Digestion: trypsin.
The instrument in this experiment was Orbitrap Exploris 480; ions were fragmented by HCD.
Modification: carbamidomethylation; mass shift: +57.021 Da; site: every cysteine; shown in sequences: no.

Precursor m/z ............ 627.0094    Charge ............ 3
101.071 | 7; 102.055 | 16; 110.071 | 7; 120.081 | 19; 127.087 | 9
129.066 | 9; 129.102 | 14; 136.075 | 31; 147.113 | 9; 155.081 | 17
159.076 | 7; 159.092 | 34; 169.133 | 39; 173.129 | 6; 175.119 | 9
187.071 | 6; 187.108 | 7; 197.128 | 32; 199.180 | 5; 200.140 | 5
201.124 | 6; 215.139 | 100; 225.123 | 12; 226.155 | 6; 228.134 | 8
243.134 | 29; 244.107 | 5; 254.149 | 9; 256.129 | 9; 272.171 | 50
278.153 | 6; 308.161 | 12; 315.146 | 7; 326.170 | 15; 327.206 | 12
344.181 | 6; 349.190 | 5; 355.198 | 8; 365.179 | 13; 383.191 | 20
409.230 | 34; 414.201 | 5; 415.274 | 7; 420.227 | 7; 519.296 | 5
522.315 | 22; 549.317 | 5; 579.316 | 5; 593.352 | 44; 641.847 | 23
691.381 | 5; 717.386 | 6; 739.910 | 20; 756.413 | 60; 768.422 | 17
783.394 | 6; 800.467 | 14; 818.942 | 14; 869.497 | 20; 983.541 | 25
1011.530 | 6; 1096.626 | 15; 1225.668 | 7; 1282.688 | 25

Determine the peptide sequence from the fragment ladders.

With m/z 627.0094 and charge 3+, the precursor has a neutral mass of 1878.006 Da.

y ladder (C-terminus first), start = water + proton (19.018):
y1 175.119: +156.101 = R
y2 272.171: +97.052 = P
y3 409.230: +137.059 = H
y4 522.315: +113.085 = L/I
y5 593.352: +71.037 = A
y6 756.413: +163.061 = Y
y7 869.497: +113.084 = L/I
y8 983.541: +114.044 = N
y9 1096.626: +113.085 = L/I
y10 1225.668: +129.042 = E
y11 1282.688: +57.020 = G
Subtracting the last y ion from MH+: 596.33 = a gap, left open

The b series is read from the N-terminus and starts from a proton (1.007):
b2 243.134: +242.127 = a mass that would fit E + L/I, or K + N
b3 344.181: +101.047 = T
b? 783.394: +439.213 = a gap, left open

Between the cleavages of b 344.181 and y 1282.688, by the precursor mass: 253.15 = a mass that would fit P + R

These singly charged ions give only part of the sequence: <242.127>T<253.15>GELNLYALHPR. L stands for leucine or isoleucine, which have the same mass.

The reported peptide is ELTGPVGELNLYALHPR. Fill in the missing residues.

242.127: EL, 242.127 by calculation
253.15: GPV, 253.143 by calculation
The whole peptide comes to 1878.000 Da, against 1878.006 measured.

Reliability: 99%
Identified fragments: 102.055 = a1+; 110.071 = immonium H; 127.087 = internal GP-CO; 136.075 = immonium Y; 155.081 = internal GP; 159.076 = internal TG; 169.133 = internal PV-CO; 175.119 = y1+; 187.071 = internal GE; 197.128 = internal PV; 200.140 = internal LN-CO; 215.139 = a2+; 225.123 = b2-H2O+; 228.134 = internal LN; 243.134 = b2+; 254.149 = internal GPV; 256.129 = internal TGP; 272.171 = y2+; 326.170 = b3-H2O+; 344.181 = b3+; 355.198 = internal TGPV; 383.191 = b4-H2O+; 409.230 = y3+; 414.201 = internal GELN; 522.315 = y4+; 579.316 = b6-H2O+; 593.352 = y5+; 641.847 = y11++; 691.381 = y12++; 739.910 = y13++; 756.413 = y6+; 768.422 = y14++; 783.394 = b8+; 818.942 = y15++; 869.497 = y7+; 983.541 = y8+; 1096.626 = y9+; 1225.668 = y10+; 1282.688 = y11+